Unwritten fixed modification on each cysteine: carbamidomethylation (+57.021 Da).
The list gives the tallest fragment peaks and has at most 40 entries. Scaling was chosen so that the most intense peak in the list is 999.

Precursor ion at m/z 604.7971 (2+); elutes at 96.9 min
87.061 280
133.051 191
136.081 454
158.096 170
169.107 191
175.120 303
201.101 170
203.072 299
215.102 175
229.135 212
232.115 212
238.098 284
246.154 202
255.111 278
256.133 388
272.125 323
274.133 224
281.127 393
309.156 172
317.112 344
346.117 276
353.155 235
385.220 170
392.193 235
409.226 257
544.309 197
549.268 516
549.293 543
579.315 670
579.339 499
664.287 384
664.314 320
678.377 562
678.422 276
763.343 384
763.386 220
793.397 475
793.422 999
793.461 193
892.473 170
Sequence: SDNVDVGLYAR - 99%
Formula: C51H81N15O19 | Monoisotopic mass: 1207.5833 Da | Explained intensity: 29% | Residues whose order the peaks leave open: S1-N3, D5-V6, G7-L8
Explained peaks: y1 at 175.120; y2 at 246.154; y3 at 409.226; y5 at 579.315; y7 at 793.422; y8 at 892.473; b3 at 317.112; y1-17 at 158.096; y3-17 at 392.193; internal DVG at 272.125

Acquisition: Protease: trypsin.